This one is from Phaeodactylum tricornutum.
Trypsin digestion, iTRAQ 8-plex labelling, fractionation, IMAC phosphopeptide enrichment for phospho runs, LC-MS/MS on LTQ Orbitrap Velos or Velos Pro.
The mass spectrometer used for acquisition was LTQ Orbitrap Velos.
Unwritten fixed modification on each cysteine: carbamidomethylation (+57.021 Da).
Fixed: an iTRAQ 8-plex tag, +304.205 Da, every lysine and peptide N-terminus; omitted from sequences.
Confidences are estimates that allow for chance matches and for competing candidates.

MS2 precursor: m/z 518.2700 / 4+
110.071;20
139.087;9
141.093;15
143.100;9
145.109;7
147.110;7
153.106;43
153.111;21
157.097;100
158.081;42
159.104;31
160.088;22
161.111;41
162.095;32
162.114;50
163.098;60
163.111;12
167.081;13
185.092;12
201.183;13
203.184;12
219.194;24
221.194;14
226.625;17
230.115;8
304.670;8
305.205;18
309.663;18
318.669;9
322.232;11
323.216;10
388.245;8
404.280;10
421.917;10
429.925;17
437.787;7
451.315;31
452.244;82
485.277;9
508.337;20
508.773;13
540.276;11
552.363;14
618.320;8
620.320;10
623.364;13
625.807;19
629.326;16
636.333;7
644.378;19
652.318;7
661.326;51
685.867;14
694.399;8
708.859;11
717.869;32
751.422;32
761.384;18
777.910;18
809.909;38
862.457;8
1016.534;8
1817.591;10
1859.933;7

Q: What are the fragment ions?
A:
451.315	y1
508.337	y2
623.364	y3
694.399	y4
751.422	y5
1016.534	y7
508.773	y7²⁺
625.807	y9²⁺
661.326	y10²⁺
717.869	y11²⁺
761.384	y12²⁺
809.909	y13²⁺
540.276	y13³⁺
452.244	b1
636.333	b3
862.457	y6-NH3
629.326	y10-CH4SO²⁺
652.318	y10-H2O²⁺
685.867	y11-CH4SO²⁺
708.859	y11-H2O²⁺
777.910	y13-CH4SO²⁺
618.320	b3-H2O
110.071	imm(H)

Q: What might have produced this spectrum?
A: M[Oxidation]PSLASM[Oxidation]HQGADGK
Reliability: 0.99

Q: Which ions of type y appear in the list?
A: y1, y2, y3, y4, y5, y7, y9, y10, y11, y12 and y13.

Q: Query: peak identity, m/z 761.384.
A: Identity of m/z 761.384: y12²⁺ - the last 12 residues (SLASMHQGADGK), charge 2+.

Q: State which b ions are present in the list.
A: b1 and b3.

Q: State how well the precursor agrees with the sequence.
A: The calculated m/z comes out at 518.2697, for an error of +0.7 ppm.